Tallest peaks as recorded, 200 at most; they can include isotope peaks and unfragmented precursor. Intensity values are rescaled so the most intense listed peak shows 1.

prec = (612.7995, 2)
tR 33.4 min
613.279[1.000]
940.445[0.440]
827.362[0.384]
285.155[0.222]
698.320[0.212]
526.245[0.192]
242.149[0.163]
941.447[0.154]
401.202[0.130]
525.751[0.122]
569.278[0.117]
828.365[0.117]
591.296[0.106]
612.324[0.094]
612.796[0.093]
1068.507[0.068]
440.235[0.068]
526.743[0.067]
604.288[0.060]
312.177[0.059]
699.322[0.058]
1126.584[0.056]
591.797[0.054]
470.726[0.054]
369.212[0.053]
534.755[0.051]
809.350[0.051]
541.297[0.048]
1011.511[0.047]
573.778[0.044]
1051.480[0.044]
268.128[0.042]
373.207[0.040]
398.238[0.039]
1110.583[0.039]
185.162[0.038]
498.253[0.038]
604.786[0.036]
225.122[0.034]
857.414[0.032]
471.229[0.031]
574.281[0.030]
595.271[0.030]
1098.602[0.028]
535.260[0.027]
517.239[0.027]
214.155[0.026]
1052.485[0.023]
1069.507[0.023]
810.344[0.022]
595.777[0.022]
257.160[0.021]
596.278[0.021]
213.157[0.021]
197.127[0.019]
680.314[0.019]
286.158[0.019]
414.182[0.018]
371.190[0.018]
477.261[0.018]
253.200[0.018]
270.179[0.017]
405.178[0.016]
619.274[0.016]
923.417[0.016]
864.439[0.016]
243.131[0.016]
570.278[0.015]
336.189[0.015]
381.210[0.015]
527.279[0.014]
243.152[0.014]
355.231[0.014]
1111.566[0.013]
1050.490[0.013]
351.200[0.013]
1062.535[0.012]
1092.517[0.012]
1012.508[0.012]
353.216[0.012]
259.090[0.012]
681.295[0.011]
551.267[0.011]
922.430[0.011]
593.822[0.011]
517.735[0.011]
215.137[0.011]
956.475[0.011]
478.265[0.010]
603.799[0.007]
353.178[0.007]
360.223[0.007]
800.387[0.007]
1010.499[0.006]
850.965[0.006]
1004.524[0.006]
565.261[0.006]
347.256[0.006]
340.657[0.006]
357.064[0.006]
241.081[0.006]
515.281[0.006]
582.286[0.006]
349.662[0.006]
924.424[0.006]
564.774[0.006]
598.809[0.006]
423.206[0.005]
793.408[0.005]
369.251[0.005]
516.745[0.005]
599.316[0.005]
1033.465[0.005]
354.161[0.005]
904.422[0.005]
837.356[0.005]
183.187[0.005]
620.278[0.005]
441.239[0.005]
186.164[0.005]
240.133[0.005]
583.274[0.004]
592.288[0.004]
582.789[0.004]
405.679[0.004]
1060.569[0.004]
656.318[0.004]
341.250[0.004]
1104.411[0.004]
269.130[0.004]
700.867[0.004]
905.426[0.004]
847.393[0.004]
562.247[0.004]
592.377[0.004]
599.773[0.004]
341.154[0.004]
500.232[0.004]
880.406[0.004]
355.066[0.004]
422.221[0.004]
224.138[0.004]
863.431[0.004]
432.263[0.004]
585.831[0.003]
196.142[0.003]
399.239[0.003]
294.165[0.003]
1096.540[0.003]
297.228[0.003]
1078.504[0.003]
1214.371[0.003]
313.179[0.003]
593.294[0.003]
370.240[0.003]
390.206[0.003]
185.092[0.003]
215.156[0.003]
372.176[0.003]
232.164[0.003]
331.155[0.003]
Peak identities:
y2 +HR	312.18
y3 +Q	440.24
y4 +E	569.28
y5 +E	698.32
y5++	349.66
y6 +E	827.36
y6++	414.18
y7 +L	940.45
y7++	470.73
y8 +Q	1068.51
y8++	534.76
b2 +[Carbamyl]-LQ	285.16
b3 +L	398.24
b4 +E	527.28
b5 +E	656.32
b8 +EQH	1050.49
b8++	525.75
y2-H2O	294.17
y3-NH3	423.21
y4-H2O	551.27
y5-H2O	680.31
y5-NH3	681.30
y5-H2O++	340.66
y5-NH3++	341.15
y6-H2O	809.35
y6-NH3	810.34
y6-H2O++	405.18
y7-H2O	922.43
y7-NH3	923.42
y8-NH3	1051.48
y8-NH3++	526.25
b2-NH3	268.13
b3-NH3	381.21
b8-NH3	1033.47
b8-H2O++	516.75
a2	257.16
a3	370.24
precursor-H2O++	603.80
precursor-NH3++	604.29
precursor++	612.80
int QL-CO	214.16
int LE-CO	215.14
int LE-H2O	225.12
int EE-H2O	241.08
int QL	242.15
int LE	243.13
int EE	259.09
int QLE-H2O	353.18
int QLE	371.19
int LEE	372.18
int QLEE	500.23
int QL-CO iso1	215.16
int QL iso1	243.15
b2-NH3 iso1	269.13
b2 iso1	286.16
y2 iso1	313.18
b3 iso1	399.24
y6-H2O++ iso1	405.68
y3 iso1	441.24
y7++ iso1	471.23
y8-NH3++ iso1	526.74
y8++ iso1	535.26
y4 iso1	570.28
precursor-NH3++ iso1	604.79
y5 iso1	699.32
y6 iso1	828.37
y7-NH3 iso1	924.42
y7 iso1	941.45
y8-NH3 iso1	1052.49
y8 iso1	1069.51
Assignment: [Carbamyl]-LQLEEEQHR (99%)
Formula: C50H81N17O19
Monoisotopic mass: 1223.5895 Da
Bond coverage: 8 of 8
Residues whose order the peaks leave open: none

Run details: Biological source: Homo sapiens. Sample details: strain: BT-474; material: cultured breast cancer cells; extract: full proteome, hydrophilic strong anion exchange fractionation; fraction: 15. Proteins were subjected to digestion with trypsin. Fragmentation used: HCD.